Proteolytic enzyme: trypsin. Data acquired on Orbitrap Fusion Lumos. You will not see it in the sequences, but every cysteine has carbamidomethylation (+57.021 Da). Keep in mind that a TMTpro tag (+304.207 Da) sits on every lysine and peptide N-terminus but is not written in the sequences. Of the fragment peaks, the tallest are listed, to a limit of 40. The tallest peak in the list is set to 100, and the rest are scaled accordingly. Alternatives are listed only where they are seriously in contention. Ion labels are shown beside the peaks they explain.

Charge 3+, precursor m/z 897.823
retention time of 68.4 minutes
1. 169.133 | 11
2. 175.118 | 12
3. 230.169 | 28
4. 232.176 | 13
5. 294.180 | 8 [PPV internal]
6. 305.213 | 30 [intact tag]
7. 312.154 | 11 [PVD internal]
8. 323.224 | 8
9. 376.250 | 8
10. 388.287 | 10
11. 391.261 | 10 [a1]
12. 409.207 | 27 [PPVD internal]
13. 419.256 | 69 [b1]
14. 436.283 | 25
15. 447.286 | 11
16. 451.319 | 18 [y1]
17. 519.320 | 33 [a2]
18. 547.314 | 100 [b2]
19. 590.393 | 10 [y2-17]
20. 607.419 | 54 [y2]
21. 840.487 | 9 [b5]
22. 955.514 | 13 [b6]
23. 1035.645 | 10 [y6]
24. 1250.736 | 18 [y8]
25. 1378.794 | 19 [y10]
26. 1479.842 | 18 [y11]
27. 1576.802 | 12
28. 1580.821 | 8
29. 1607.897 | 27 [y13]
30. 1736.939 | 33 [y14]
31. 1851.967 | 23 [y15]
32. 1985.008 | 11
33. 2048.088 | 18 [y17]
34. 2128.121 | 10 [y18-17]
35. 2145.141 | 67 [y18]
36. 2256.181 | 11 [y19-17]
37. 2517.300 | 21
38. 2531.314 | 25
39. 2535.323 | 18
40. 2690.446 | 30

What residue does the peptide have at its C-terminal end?
It is lysine (K).

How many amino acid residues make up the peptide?
Residue count: 20.

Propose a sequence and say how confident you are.
NQPPVDEGATGASQSLLDRK
Chance of being right: 99%

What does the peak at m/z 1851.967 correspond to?
You are looking at y15 at m/z 1851.967, which corresponds to the last 15 residues (DEGATGASQSLLDRK), charge 1+.

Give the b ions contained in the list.
b1, b2, b5 and b6.

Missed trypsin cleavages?
After R19; 1 in total.

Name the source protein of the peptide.
Syndecan-1 (Sdc1, P18828), residues 232 to 251.